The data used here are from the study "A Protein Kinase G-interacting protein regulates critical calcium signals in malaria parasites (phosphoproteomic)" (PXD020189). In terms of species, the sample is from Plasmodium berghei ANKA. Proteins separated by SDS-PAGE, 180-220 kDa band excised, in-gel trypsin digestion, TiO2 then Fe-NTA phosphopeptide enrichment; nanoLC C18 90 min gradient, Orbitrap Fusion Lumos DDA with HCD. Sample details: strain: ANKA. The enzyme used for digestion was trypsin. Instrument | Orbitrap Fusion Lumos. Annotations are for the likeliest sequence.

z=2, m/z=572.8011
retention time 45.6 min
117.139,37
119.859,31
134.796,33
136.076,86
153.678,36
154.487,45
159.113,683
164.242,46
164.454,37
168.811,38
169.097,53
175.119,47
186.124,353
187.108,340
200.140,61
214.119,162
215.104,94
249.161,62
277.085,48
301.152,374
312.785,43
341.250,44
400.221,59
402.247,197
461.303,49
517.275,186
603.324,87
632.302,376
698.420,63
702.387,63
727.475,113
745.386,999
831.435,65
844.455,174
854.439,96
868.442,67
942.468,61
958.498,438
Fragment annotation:
ion	m/z
a(2)	159.113
b(2)-H2O	169.097
y(1)	175.119
internal VN-CO	186.124
b(2)	187.108
internal VN	214.119
b(3)	301.152
b(4)	400.221
y(3)	402.247
y(4)	517.275
y(5)	632.302
y(6)	745.386
y(7)	844.455
y(8)	958.498
Hits:
1) SVNVIDDNIR, probability 0.99
Molecular formula: C47H81N15O18
Calculated mass: 1143.5884 Da
Intensity explained: 76%
Bond coverage: 7 of 9
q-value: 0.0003
Observed mass: 1143.588 Da
Stretches of unproven order: S1-V2, N8-I9